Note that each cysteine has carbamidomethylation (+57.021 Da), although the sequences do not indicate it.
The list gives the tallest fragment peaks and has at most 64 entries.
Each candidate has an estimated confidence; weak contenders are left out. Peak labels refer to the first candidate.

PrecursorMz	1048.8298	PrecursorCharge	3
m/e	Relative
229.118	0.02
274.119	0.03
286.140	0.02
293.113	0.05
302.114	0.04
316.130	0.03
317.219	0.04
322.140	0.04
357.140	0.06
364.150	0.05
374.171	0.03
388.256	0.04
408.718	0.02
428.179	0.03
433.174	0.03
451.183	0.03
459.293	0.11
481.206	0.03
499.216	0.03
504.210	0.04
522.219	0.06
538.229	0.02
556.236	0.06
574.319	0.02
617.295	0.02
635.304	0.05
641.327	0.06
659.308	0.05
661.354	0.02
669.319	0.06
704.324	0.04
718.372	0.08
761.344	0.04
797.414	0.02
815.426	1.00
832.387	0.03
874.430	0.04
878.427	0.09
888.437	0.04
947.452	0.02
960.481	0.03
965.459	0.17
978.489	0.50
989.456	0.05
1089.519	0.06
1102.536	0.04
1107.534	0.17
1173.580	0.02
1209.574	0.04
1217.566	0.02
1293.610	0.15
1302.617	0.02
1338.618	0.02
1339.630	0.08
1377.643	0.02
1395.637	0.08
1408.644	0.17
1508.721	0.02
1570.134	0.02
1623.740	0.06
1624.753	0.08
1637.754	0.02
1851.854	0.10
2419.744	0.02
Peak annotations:
internal-LD 229.118
internal-DW-CO 274.119
internal-GLD 286.140
internal-YE 293.113
internal-DW 302.114
internal-WE 316.130
y3 317.219
b3 322.140
internal-PGSD 357.140
internal-AYE 364.150
internal-PFE 374.171
y4 388.256
internal-PGSDA 428.179
b4-H2O 433.174
b4 451.183
y5 459.293
internal-PGSDAA 499.216
b5-H2O 504.210
b5 522.219
y6 574.319
b6-H2O 617.295
b6 635.304
internal-PFEGLD 659.308
y7 661.354
y8 718.372
y9-H2O 797.414
y9 815.426
b8 878.427
b9-H2O 947.452
y10-H2O 960.481
b9 965.459
y10 978.489
y11-H2O 1089.519
y11 1107.534
b11 1209.574
y12 1293.610
b12 1338.618
b13-H2O 1377.643
b13 1395.637
y13 1408.644
b14 1508.721
b15 1623.740
b15 iso1 1624.753
b17 1851.854
Peptide call: SAYEALKDSPFEGLDIDWEYPGSDAAGIK
Match confidence: 0.99
Chemical formula: C142H206N32O49
Calculated monoisotopic mass: 3143.4611 Da
Mass error: +2.0 ppm
Cleavages seen: 22 of 28
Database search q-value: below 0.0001

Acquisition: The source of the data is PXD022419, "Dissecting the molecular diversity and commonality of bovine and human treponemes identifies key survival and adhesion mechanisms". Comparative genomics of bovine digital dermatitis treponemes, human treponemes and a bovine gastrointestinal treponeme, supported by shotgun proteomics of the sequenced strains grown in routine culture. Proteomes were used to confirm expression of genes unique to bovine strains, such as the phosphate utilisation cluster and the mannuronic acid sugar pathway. Conditions of this sample: organism: Treponema phagedenis; material: cell pellet. Proteins were digested with trypsin. Mass spectrometer: Q Exactive.